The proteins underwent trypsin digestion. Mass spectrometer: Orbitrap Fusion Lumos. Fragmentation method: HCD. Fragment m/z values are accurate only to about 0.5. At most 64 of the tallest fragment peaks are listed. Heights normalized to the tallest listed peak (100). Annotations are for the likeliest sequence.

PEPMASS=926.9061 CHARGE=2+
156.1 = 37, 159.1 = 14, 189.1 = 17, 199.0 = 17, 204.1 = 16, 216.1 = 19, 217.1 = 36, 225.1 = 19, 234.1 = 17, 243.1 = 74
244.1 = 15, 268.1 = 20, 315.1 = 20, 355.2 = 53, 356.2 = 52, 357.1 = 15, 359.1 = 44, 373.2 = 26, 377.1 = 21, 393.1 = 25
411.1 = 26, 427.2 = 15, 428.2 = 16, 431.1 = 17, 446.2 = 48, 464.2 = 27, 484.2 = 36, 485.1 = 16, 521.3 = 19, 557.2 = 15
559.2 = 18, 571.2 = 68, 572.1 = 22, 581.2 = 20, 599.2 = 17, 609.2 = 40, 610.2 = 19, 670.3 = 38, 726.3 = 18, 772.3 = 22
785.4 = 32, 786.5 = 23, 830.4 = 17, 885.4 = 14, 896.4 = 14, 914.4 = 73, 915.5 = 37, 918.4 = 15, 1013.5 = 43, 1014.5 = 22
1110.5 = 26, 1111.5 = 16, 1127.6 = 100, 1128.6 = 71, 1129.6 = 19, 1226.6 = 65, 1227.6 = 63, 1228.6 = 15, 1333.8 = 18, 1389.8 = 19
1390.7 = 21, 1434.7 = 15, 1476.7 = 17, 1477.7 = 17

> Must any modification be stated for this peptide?
Modified: yes (carbamidomethylation on C3).

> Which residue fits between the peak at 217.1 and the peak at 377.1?
Gap of 160.0 observed, consistent with residue mass 160.0 for cysteine (C) with carbamidomethylation.

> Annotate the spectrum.
156.1 [y1 +H] | 243.1 [y2 +S] | 427.2 [y4 +AI] | 484.2 [y5 +G] | 571.2 [y6 +S] | 670.3 [y7 +V] | 785.4 [y8 +D] | 914.4 [y9 +E] | 1013.5 [y10 +V] | 1127.6 [y11 +N] | 1226.6 [y12 +V] | 1389.8 [y13 +Y] | 1476.7 [y14 +S] | 217.1 [b2 +DT] | 377.1 [b3 +C(cam)] | 464.2 [b4 +S] | 726.3 [b6 +YV] | 225.1 [y2-H2O] | 896.4 [y9-H2O] | 1110.5 [y11-NH3] | 199.0 [b2-H2O] | 359.1 [b3-H2O] | 446.2 [b4-H2O] | 609.2 [b5-H2O] | 189.1 [a2] | 599.2 [a5] | 485.1 [y5 iso1] | 572.1 [y6 iso1] | 610.2 [b5-H2O iso1] | 915.5 [y9 iso1] | 1014.5 [y10 iso1] | 1111.5 [y11-NH3 iso1] | 1128.6 [y11 iso1] | 1227.6 [y12 iso1] | 1390.7 [y13 iso1] | 1477.7 [y14 iso1]

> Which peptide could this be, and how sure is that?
{"DTC(cam)SYVNVEDVSGAISH": "very strong"}

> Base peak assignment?
The annotation at m/z 1127.6 is y11, which stands for the last 11 residues (NVEDVSGAISH), charge 1+.

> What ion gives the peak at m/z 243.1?
The signal at m/z 243.1 is annotated y2: the last 2 residues (SH), charge 1+.